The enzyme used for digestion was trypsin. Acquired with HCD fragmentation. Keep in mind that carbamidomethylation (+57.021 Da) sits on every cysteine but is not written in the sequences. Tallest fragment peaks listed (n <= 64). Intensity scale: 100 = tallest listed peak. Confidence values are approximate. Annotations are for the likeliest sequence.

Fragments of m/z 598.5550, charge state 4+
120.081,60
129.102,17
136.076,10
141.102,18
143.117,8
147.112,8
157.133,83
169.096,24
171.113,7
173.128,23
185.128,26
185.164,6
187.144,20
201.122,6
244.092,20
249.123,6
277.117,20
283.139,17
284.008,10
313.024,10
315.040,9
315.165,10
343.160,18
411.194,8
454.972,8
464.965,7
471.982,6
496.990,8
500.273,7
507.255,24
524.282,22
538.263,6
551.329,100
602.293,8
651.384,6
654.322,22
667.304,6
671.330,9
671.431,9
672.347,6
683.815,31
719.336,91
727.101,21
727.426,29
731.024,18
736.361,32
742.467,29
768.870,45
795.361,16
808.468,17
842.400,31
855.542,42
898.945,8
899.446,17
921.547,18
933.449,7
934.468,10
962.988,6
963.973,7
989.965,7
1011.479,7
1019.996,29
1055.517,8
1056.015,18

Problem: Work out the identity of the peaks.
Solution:
120.081: imm(F)
129.102: y1-H2O
136.076: imm(Y)
141.102: internal-PA-CO
143.117: internal-VA-CO
147.112: y1
157.133: a2
169.096: internal-PA
171.113: internal-VA
185.128: b2
283.139: internal-PAN
507.255: b6-NH3
524.282: b6
602.293: y9++
683.815: y10++
719.336: y11++
736.361: y19+++
768.870: y12++
842.400: y13++
898.945: y14++
899.446: y14++ iso1
934.468: y15++
1011.479: y17-NH3++
1019.996: y17++
1055.517: y18++
1056.015: y18++ iso1

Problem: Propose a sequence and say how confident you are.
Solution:
#1 AIPANGALFVAYEYSRKMMMK, 99%

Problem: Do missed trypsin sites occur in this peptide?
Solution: Yes; the enzyme missed 2, after R16 and K17.

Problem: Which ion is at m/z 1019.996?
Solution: It is y17++ at m/z 1019.996: the last 17 residues (NGALFVAYEYSRKMMMK), charge 2+.

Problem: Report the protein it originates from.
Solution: Mitochondrial ornithine transporter 2 (SLC25A2, Q9BXI2), residues 276 to 296.

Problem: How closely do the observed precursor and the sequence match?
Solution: The computed m/z is 598.5560; the error is therefore -1.7 ppm.